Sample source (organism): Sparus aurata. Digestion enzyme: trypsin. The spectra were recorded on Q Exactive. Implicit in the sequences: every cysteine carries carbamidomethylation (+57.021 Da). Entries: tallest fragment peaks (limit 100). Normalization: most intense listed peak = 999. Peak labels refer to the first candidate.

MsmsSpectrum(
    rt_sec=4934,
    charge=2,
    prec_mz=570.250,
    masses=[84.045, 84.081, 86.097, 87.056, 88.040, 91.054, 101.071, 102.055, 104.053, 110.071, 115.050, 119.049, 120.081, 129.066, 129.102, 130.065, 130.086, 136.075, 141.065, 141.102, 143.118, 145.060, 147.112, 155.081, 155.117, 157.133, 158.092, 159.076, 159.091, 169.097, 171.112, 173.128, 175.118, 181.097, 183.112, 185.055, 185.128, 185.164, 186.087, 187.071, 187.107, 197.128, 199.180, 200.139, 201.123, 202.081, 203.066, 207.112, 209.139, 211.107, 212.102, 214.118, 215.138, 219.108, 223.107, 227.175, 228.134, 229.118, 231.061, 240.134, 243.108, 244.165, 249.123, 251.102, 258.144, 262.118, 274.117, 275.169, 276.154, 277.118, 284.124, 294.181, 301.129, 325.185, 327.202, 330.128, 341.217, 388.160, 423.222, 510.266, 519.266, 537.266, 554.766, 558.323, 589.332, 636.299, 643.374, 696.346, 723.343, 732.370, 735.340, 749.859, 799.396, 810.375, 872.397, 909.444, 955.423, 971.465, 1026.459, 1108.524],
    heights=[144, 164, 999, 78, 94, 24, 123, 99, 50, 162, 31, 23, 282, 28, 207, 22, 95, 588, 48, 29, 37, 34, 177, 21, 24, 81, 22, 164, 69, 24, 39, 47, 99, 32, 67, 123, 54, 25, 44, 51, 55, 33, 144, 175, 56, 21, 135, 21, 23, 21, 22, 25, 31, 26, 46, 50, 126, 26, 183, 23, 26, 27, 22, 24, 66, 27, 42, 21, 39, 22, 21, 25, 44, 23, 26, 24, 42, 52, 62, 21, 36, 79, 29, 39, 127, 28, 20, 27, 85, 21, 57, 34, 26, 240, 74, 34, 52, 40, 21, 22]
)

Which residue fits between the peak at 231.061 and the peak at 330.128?
The separation is 99.067, consistent with valine (V) at residue mass 99.068.

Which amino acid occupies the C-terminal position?
It is lysine (K).

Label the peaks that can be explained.
y1+ 147.112, y2+ 276.154, y3+ 423.222, y4+ 537.266, y5+ 723.343, y6+ 810.375, y7+ 909.444, b2+ 231.061, b3+ 330.128, y1-H2O+ 129.102, y1-NH3+ 130.086, y2-H2O+ 258.144, a1+ 88.040, a2+ 203.066, internal SWN 388.160, imm E-H2O 84.045, imm K-NH3 84.081, imm N 87.056, imm E 102.055, imm F 120.081, imm W 159.091

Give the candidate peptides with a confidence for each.
DDVSWNFEK, 90%

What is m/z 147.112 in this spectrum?
The signal at m/z 147.112 is annotated y1+: the last residue (K), charge 1+.

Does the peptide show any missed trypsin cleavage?
None were missed.